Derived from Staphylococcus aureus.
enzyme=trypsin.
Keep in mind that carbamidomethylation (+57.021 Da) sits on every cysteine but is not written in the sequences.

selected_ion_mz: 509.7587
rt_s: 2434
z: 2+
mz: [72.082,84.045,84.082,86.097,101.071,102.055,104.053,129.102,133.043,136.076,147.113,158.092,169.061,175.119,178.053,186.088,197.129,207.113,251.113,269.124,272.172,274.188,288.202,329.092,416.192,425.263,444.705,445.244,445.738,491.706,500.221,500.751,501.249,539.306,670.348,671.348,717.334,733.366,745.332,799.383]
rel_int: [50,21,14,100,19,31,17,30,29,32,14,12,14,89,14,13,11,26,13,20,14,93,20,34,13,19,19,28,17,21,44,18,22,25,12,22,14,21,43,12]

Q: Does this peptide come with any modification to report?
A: No, there is none to report.

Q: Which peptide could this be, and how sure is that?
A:
- ERAQMEVR, probability 0.99

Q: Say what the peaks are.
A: 72.08 immonium V, 84.05 immonium E-H2O, 101.07 immonium Q, 102.06 a1, 104.05 immonium M, 158.09 y1-NH3, 175.12 y1, 269.12 b2-NH3, 274.19 y2, 500.75 precursor-H2O++, 501.25 precursor-NH3++, 717.33 a6, 733.37 y6, 745.33 b6

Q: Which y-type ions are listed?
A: y1, y2 and y6.

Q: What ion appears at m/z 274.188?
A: Ion y2 is the peak at m/z 274.188: the last 2 residues (VR), charge 1+.

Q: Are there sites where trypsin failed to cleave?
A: 1, after R2.

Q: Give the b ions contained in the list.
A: b6.